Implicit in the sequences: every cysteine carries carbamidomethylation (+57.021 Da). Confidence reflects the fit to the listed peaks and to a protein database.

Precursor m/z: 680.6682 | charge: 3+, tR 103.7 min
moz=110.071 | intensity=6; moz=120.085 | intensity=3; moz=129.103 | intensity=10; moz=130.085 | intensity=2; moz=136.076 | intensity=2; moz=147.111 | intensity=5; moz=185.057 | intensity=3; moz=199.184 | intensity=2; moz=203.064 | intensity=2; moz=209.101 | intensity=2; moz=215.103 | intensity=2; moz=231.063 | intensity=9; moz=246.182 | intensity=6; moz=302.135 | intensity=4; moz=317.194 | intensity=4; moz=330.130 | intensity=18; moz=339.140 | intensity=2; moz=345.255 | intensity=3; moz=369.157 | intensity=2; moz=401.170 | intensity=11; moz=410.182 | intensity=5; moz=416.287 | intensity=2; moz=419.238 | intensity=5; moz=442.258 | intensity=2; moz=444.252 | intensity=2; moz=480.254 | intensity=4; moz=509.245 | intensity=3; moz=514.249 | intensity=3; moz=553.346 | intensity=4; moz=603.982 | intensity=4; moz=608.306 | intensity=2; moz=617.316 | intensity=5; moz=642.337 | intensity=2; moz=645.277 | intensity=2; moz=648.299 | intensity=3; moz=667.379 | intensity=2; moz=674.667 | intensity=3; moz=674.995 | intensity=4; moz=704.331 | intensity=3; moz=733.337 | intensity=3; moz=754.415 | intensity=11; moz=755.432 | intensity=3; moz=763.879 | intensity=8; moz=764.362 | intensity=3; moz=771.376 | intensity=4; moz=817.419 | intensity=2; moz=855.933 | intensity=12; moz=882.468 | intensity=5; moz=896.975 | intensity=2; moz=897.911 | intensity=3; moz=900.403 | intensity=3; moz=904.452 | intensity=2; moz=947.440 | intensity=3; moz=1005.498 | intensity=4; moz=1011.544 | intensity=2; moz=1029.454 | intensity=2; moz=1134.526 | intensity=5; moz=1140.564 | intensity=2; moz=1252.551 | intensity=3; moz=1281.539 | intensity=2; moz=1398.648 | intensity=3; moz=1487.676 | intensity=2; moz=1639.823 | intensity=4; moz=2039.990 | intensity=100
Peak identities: [(147.111, "y1"), (246.182, "y2"), (345.255, "y3"), (416.287, "y4"), (553.346, "y5"), (667.379, "y6"), (754.415, "y7"), (882.468, "y8"), (1140.564, "y10"), (1398.648, "y12"), (763.879, "y13 2+"), (1639.823, "y14"), (855.933, "y15 2+"), (603.982, "y16 3+"), (231.063, "b2"), (330.130, "b3"), (401.170, "b4"), (514.249, "b5"), (642.337, "b6"), (771.376, "b7"), (1029.454, "b9"), (1487.676, "b13"), (897.911, "b16 2+"), (947.440, "b17 2+"), (129.103, "y1-H2O"), (130.085, "y1-NH3"), (896.975, "y16-NH3 2+"), (203.064, "a2"), (302.135, "a3"), (674.667, "prec-H2O 3+"), (674.995, "prec-NH3 3+"), (2039.990, "prec"), (209.101, "internal HA"), (215.103, "internal DV"), (339.140, "internal SNH"), (110.071, "immonium H")]
Putative peptide: DDVALKEEEEQSNHAVVK
Confidence: 99%
Calculated monoisotopic mass: 2038.9807 Da; Share of listed intensity explained: 76%; Bond coverage: 16 of 17; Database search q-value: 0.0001; Residues whose order the peaks leave open: none

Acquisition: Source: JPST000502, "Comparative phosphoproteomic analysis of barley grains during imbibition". Sample conditions: organism: Hordeum vulgare; strain: Golden Promise; material: embryo; extract: phosphopeptide enrichment (HAMMOC, titania). Proteolysis: trypsin. Acquired on TripleTOF 5600.